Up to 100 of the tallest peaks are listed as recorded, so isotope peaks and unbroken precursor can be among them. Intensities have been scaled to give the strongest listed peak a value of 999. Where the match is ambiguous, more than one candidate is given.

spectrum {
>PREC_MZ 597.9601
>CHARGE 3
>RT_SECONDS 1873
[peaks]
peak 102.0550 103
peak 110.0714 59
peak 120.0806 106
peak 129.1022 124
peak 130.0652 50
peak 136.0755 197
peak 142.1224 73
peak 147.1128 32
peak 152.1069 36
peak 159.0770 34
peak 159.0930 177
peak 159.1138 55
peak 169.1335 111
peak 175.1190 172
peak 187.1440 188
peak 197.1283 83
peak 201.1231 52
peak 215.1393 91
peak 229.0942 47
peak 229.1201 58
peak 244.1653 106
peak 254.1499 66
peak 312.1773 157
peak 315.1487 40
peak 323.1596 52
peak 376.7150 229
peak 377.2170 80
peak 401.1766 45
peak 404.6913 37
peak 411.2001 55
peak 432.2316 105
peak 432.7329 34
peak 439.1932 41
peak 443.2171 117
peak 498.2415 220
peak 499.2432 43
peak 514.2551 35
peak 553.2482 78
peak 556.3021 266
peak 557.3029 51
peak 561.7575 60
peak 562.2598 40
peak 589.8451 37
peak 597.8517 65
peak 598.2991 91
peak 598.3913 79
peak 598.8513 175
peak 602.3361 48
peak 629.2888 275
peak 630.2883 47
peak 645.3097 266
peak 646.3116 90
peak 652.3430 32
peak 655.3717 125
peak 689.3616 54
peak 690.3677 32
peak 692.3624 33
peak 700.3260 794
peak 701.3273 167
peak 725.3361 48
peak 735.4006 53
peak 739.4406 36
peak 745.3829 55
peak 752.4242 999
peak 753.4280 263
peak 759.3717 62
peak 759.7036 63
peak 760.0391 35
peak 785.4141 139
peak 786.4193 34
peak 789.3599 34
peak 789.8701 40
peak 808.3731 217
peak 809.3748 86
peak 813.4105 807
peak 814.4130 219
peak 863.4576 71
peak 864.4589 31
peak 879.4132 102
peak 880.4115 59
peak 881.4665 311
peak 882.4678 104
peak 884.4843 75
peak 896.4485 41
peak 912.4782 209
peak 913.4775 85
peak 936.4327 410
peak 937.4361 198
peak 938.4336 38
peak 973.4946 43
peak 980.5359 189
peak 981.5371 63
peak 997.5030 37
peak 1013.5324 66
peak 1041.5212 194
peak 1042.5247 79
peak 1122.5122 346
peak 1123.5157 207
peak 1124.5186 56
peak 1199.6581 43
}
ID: LTGANGGVWGAYFGEHR
Estimated confidence: almost certain, 99%
Close rivals: nothing close
Modified residues: none
Precursor error: +5.4 ppm
Bonds covered: 10 of 16
Source protein: Verru_Chthon cassette protein A (Amuc_0172, B2ULX2)
Residues whose order the peaks leave open: L1-T2, G3-A4, N5-V8, G14-E15
Peak labels: 102.0550 E immonium, 110.0714 H immonium, 120.0806 F immonium, 136.0755 Y immonium, 159.0930 W immonium, 175.1190 y1, 187.1440 a2, 197.1283 b2-H2O, 215.1393 b2, 229.0942 int. NGG, 244.1653 a3, 254.1499 b3-H2O, 312.1773 y2, 323.1596 y5^2+, 404.6913 y6^2+, 498.2415 y4, 499.2432 y4 isotope, 553.2482 y9-NH3^2+, 561.7575 y9^2+, 562.2598 y9^2+ isotope, 645.3097 y5, 646.3116 y5 isotope, 652.3430 b8-H2O, 725.3361 y13^2+, 789.3599 y15^2+, 808.3731 y6, 809.3748 y6 isotope, 879.4132 y7, 880.4115 y7 isotope, 936.4327 y8, 937.4361 y8 isotope, 938.4336 y8 2nd isotope, 1122.5122 y9, 1123.5157 y9 isotope, 1124.5186 y9 2nd isotope
Probable co-eluting peptide: REDIDAIVEPVLMHR/3 at m/z 598.32, with 401.1766 b3, 443.2171 y3, 556.3021 y4, 629.2888 b5, 655.3717 y5, 700.3260 b6, 752.4242 y6, 813.4105 b7, 881.4665 y7, 912.4782 b8, 980.5359 y8, 1041.5212 b9

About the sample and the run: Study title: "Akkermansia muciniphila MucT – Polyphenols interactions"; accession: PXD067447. The specimen is from Akkermansia muciniphila ATCC BAA-835. Recorded for this sample: strain: MucT (ATCC BAA-835); material: cells; medium: basal medium; treatment: vehicle control; time: 21 h. Enzymatic digestion was performed using trypsin. Instrument: Orbitrap Exploris 480 (fragmentation by HCD).